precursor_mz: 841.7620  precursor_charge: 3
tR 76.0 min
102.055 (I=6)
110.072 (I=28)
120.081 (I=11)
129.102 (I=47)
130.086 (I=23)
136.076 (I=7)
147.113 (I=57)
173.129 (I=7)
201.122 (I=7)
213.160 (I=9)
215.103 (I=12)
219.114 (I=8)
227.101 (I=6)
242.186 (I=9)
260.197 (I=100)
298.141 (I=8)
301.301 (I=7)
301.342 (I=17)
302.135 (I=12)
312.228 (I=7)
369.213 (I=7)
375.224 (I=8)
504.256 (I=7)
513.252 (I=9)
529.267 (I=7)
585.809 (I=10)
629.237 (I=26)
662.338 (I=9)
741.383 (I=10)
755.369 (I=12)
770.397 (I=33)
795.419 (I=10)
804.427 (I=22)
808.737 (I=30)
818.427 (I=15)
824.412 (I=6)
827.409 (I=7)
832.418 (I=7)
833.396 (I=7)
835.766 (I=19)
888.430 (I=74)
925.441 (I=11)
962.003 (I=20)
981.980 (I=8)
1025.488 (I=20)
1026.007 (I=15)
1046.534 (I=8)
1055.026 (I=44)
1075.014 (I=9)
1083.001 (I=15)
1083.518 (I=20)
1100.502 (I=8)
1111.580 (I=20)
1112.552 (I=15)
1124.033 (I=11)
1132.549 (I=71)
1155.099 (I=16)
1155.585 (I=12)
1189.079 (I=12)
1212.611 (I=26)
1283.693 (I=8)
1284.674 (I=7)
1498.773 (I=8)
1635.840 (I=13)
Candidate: VN(deam)SLGETAQRLIQSHPESAEDLK - 0.98
PTMs: deamidation on N2
Mass error: +1.2 ppm
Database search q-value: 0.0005
Source protein: Spectrin alpha chain, non-erythrocytic 1 (Sptan1, P16546)
Precursor neutral mass: 2522.264 Da
Stretches of unproven order: G5-E6, T7-R10, Q13-S14, P16-E17, S18-A19
Annotated peaks: 102.055: Imm-E, 110.072: Imm-H, 129.102: y1-H2O, 130.086: y1-NH3, 147.113: y1, 173.129: internal SL-CO, 201.122: internal SL, 215.103: b2, 227.101: internal PE, 242.186: y2-H2O, 260.197: y2, 302.135: b3, 375.224: y3, 504.256: y4, 513.252: y9 2+, 529.267: b10 2+, 585.809: b11 2+, 629.237: internal PESAED, 662.338: y6, 741.383: b14-NH3 2+, 755.369: b8-H2O, 770.397: y21 3+, 808.737: y22 3+, 818.427: b15 2+, 835.766: precursor-H2O 3+, 888.430: y8, 962.003: y17 2+, 1025.488: y9, 1046.534: y19-NH3 2+, 1055.026: y19 2+, 1075.014: b20 2+, 1111.580: y20 2+, 1124.033: b21-NH3 2+, 1132.549: b21 2+, 1155.099: y21 2+, 1189.079: b22 2+, 1212.611: y22 2+, 1283.693: b12, 1498.773: b14, 1635.840: b15

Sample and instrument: The sample originates from Mus musculus. Sample conditions: strain: C57BL/10J; extract: SDS lysate, MED FASP LysC and trypsin digest. The proteins were cleaved with trypsin. Mass spectrometer Q Exactive HF, fragmentation HCD.